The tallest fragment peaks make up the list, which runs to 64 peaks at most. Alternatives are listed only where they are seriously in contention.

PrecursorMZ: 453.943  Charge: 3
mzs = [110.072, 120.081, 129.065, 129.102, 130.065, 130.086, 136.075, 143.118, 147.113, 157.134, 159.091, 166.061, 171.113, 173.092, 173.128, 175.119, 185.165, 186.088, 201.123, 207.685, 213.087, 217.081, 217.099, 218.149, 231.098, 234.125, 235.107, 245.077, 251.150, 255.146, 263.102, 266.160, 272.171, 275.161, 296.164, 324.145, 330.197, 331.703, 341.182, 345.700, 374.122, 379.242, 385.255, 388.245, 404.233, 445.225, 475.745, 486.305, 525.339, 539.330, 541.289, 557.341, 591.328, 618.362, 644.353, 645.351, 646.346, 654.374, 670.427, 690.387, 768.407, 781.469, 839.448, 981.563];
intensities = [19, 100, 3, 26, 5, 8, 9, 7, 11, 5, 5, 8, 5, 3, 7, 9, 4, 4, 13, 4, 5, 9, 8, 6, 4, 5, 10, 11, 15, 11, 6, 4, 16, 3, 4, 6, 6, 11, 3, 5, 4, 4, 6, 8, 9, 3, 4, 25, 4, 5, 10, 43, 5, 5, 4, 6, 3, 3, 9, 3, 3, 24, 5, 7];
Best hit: IHKPDVLATLPR (very high)
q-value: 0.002 | Protein match: Uncharacterized protein (BJF96_g7321, A0A2J8DZ32) | Organism: Verticillium dahliae | Neutral mass: 1358.807 Da
Fragment ions: 557.341 y5; 486.305 y4; 110.072 immonium H; 272.171 y2; 251.150 b2; 255.146 y2-NH3; 175.119 y1; 670.427 y6; 981.563 y9; 385.255 y3; 591.328 b5; 345.700 b6++; 539.330 y5-H2O; 296.164 b5++; 379.242 b3; 690.387 b6; 341.182 internal KPD

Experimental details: The protein sample was treated with trypsin for digestion. Instrument = Q Exactive; fragmentation = HCD.